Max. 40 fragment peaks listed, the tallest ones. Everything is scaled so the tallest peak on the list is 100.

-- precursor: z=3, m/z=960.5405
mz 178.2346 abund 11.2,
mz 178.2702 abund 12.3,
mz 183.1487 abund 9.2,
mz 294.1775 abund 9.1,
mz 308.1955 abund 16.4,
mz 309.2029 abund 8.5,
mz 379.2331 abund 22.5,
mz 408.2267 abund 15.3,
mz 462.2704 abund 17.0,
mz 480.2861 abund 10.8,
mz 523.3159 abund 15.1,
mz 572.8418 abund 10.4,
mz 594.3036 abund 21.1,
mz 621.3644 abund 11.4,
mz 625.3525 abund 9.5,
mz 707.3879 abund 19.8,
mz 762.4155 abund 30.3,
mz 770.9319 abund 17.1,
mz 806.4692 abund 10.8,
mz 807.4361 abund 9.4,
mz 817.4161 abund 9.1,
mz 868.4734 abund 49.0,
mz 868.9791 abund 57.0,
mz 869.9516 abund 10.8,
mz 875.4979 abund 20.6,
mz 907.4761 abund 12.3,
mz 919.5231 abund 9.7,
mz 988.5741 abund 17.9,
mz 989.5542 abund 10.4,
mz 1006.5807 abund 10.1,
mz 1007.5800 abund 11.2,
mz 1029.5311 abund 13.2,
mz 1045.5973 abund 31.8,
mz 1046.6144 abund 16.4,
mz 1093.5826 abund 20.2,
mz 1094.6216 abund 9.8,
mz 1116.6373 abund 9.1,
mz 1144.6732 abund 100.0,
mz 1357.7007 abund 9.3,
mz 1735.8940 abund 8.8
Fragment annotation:
183.1487 a2
294.1775 y2
308.1955 internal-PPL
379.2331 internal-PPLA
408.2267 y3
523.3159 b10(2+)
572.8418 b11(2+)
594.3036 y4
621.3644 b12(2+)
625.3525 b6
707.3879 y5
762.4155 b7
806.4692 y6
868.4734 y15(2+)
868.9791 y15(2+) iso1
875.4979 b8
919.5231 y7
988.5741 b9
989.5542 y8-17
1006.5807 y8
1007.5800 y8 iso1
1045.5973 b10
1093.5826 y9
1144.6732 b11
1357.7007 y11
Candidate peptides: {"PLLETAHILGVPPLATYSSLVLWNFK": 0.99}
Modified residues: none
Elemental formula: C139H215N31O35
Calculated mass: 2878.5997 Da
Backbone bonds with an ion: 16 of 25
Residues whose order the peaks leave open: P1-A6, P13-A15, T16-Y17, F25-K26

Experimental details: The proteins had been digested by trypsin. MS2 fragmentation method: HCD.